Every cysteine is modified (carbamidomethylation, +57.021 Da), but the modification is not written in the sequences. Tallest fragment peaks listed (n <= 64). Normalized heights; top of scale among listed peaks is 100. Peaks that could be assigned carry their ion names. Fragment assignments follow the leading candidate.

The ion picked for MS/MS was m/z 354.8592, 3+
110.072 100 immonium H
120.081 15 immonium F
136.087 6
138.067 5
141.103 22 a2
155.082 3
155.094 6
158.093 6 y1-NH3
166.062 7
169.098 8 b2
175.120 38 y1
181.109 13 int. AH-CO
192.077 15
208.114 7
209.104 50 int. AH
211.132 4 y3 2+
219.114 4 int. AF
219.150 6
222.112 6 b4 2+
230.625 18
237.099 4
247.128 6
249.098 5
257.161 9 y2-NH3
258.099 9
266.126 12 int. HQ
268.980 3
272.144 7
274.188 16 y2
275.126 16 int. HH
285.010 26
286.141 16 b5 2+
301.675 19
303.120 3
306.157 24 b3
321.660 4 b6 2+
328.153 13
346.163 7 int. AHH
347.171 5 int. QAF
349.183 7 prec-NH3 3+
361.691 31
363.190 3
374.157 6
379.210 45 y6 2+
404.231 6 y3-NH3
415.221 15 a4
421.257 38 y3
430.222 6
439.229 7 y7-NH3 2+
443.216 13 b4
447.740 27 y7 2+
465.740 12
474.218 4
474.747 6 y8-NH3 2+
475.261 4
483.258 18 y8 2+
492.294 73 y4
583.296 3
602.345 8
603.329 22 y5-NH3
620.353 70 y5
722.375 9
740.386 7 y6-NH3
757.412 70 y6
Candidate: PAHHQAFVR
Posterior probability: 99%
PTMs: none | Elemental formula: C48H71N17O11 | Monoisotopic mass: 1061.5519 Da | Matched intensity: 76% | Protein match: Hyaluronidase-3 (HYAL3, O43820) | Protein positions: 253-261 | Species: Homo sapiens | Precursor neutral mass: 1061.556 Da | Residues whose order the peaks leave open: none

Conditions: The sample was obtained from Homo sapiens. Peptide fragmentation: HCD.